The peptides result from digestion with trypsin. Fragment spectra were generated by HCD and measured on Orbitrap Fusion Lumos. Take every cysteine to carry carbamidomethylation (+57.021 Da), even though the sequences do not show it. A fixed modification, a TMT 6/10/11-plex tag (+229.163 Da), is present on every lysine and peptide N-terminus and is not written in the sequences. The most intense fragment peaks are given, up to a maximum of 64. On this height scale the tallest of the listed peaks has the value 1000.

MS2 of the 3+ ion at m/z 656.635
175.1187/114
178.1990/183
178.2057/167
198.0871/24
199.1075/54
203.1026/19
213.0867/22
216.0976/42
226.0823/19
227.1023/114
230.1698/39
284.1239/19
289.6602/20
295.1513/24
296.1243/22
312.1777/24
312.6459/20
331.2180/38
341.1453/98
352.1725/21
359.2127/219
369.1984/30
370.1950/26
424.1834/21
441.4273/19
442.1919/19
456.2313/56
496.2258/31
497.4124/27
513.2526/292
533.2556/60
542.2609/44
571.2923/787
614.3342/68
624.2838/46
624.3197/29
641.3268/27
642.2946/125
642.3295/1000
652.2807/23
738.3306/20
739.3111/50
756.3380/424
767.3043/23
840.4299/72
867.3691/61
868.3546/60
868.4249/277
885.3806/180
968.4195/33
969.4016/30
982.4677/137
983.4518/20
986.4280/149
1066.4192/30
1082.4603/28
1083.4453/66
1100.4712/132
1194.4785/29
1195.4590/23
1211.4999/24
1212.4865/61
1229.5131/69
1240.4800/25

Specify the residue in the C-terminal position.
R, arginine.

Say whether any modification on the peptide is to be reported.
Negative.

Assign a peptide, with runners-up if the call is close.
#1 EPDAPENTENEGSGHR (confidence 99%)

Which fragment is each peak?
| m/z | ion |
|---|---|
| 175.1187 | y1 |
| 198.0871 | int. NT-H2O |
| 199.1075 | int. PE-CO |
| 213.0867 | int. PD |
| 216.0976 | int. NT |
| 227.1023 | int. PE |
| 230.1698 | tag ion |
| 284.1239 | int. PDA |
| 295.1513 | y2-NH3 |
| 312.1777 | y2 |
| 312.6459 | y6-H2O^2 |
| 331.2180 | a1 |
| 341.1453 | int. PEN |
| 352.1725 | y3-NH3 |
| 359.2127 | b1 |
| 369.1984 | y3 |
| 442.1919 | int. PENT |
| 456.2313 | y4 |
| 496.2258 | y5-NH3 |
| 513.2526 | y5 |
| 571.2923 | b3 |
| 614.3342 | a4 |
| 624.2838 | y6-H2O |
| 624.3197 | b4-H2O |
| 642.2946 | y6 |
| 642.3295 | b4 |
| 738.3306 | y7-H2O |
| 739.3111 | y7-NH3 |
| 756.3380 | y7 |
| 840.4299 | a6 |
| 867.3691 | y8-H2O |
| 868.3546 | y8-NH3 |
| 868.4249 | b6 |
| 885.3806 | y8 |
| 968.4195 | y9-H2O |
| 969.4016 | y9-NH3 |
| 982.4677 | b7 |
| 986.4280 | y9 |
| 1082.4603 | y10-H2O |
| 1083.4453 | y10-NH3 |
| 1100.4712 | y10 |
| 1211.4999 | y11-H2O |
| 1212.4865 | y11-NH3 |
| 1229.5131 | y11 |